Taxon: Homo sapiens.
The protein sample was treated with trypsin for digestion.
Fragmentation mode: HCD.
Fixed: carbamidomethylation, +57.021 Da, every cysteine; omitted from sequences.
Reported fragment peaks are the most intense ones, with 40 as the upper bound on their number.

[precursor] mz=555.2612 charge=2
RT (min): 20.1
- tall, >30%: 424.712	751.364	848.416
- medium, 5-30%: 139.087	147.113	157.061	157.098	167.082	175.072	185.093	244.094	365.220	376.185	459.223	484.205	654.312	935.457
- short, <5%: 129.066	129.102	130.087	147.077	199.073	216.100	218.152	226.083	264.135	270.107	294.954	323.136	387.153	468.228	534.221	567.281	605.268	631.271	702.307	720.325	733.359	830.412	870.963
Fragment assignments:
* 424.712 = y8(2+)
* 751.364 = y7
* 848.416 = y8
* 459.223 = y9-18(2+)
* 157.098 = SP-28 internal
* 244.094 = b3-18
* 185.093 = SP internal
* 654.312 = y6
* 376.185 = y7(2+)
* 157.061 = b2-18
* 935.457 = y9
* 167.082 = SP-18 internal
* 365.220 = y3
* 484.205 = PPSSD internal
* 147.113 = y1
* 175.072 = b2
* 129.102 = y1-18
* 147.077 = a2
* 567.281 = y5
* 468.228 = y9(2+)
* 830.412 = y8-18
* 130.087 = y1-17
* 534.221 = PSSDF internal
* 733.359 = y7-18
* 387.153 = PSSD internal
* 218.152 = y2
* 631.271 = PPSSDF internal
Potential peptides:
1) SSSPPSSDFAK (confidence 0.99)
Formula: C47H72N12O19; Monoisotopic mass: 1108.5037 Da; Mass error: +3.8 ppm; Matched intensity: 93%; Source protein: Nuclear receptor subfamily 1 group D member 2 (NR1D2, Q14995); Species: Homo sapiens